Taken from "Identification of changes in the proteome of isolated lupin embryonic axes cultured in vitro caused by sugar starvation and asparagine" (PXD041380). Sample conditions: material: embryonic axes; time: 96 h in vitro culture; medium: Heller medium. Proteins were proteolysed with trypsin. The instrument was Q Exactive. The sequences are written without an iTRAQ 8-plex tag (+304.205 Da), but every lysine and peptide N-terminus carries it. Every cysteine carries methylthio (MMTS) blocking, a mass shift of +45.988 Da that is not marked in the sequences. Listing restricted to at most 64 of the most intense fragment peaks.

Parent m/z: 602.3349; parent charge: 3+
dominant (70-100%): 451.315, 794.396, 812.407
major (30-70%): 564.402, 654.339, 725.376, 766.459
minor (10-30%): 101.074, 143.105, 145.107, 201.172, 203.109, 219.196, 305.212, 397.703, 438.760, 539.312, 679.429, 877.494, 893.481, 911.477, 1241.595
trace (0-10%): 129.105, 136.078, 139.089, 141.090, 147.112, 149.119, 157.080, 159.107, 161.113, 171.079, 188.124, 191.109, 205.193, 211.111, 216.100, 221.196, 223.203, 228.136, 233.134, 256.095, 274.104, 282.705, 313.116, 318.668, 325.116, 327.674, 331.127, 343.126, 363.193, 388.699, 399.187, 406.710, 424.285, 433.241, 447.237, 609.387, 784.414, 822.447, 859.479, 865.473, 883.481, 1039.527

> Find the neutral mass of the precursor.
Using (m/z − 1.00728) × 3, the mass is 1803.983 Da.

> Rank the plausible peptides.
FSDASVQSDIK
How sure: secure
Runners-up: none

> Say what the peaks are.
228.14 -> int(VQ); 256.10 -> int(SDA-H2O); 274.10 -> int(SDA); 282.71 -> y2++; 305.21 -> intact tag; 313.12 -> int(QSD-H2O); 331.13 -> int(QSD); 424.29 -> a1; 438.76 -> y5-H2O++; 451.32 -> y1; 539.31 -> b2; 564.40 -> y2; 654.34 -> b3; 679.43 -> y3; 725.38 -> b4; 766.46 -> y4; 784.41 -> a5; 794.40 -> b5-H2O; 812.41 -> b5; 877.49 -> y5-NH3; 883.48 -> a6; 911.48 -> b6; 1039.53 -> b7; 1241.60 -> b9

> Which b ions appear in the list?
b2, b3, b4, b5, b6, b7 and b9.

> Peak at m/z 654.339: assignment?
m/z 654.339 = b3; the first 3 residues (FSD), charge 1+.

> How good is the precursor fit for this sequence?
m/z calculated: 602.3349. Resulting error: 0.0 ppm.

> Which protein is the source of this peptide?
Putative Heat shock protein 70 family (Lalb_Chr20g0113321, A0A6A5N846, Lupinus albus), residues 81 to 91 (other genes whose proteins hold it: 1).